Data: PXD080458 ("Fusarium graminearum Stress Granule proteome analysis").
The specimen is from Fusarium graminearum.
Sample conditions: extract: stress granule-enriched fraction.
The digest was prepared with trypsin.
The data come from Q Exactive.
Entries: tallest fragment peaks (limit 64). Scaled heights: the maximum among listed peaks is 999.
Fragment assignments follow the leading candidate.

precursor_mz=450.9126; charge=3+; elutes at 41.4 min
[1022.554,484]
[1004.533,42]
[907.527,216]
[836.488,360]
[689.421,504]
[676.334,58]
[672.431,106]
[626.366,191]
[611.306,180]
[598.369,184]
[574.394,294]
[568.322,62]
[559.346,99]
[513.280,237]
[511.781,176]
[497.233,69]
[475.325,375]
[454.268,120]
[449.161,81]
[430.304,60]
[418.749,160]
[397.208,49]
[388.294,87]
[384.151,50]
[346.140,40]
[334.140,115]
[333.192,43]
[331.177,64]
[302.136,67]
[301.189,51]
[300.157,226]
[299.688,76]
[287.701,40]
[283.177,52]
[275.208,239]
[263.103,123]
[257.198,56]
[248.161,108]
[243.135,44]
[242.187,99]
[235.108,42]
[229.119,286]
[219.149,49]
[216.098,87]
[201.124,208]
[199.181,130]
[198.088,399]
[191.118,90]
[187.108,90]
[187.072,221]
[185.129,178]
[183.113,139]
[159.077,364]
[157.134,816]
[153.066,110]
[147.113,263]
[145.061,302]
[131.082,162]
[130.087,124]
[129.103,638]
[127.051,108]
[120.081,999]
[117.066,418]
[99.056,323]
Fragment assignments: 147.11 -> y1 +K, 275.21 -> y2 +K, 388.29 -> y3 +L, 475.33 -> y4 +S, 574.39 -> y5 +V, 287.70 -> y5²⁺, 689.42 -> y6 +D, 836.49 -> y7 +F, 418.75 -> y7²⁺, 907.53 -> y8 +A, 454.27 -> y8²⁺, 1022.55 -> y9 +D, 511.78 -> y9²⁺, 568.32 -> y10²⁺ +I, 145.06 -> b2 +GS, 216.10 -> b3 +A, 129.10 -> y1-H2O, 130.09 -> y1-NH3, 257.20 -> y2-H2O, 127.05 -> b2-H2O, 198.09 -> b3-H2O, 497.23 -> b6-H2O, 117.07 -> a2, 131.08 -> internal SA-CO, 157.13 -> internal AI-CO, 159.08 -> internal SA, 183.11 -> internal SL-H2O, 185.13 -> internal AI, 187.07 -> internal DA, 187.11 -> internal VS, 201.12 -> internal SL, 229.12 -> internal ID, 235.11 -> internal FD-CO, 242.19 -> internal LK, 263.10 -> internal FD, 300.16 -> internal AID, 302.14 -> internal DVS, 334.14 -> internal DAF, 120.08 -> imm. F
Possible sequences:
1) GSAIDAFDVSLKK	99%
Calculated mass: 1349.7191 Da | Precursor mass error: -2.3 ppm | Backbone bonds with an ion: 11 of 12 | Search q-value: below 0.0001 | Protein: NADP-dependent oxidoreductase domain-containing protein (FUG_LOCUS356229, A0A4E9E2L3) | Position in protein: 100-112 | Residues the ladder does not order: G1-S2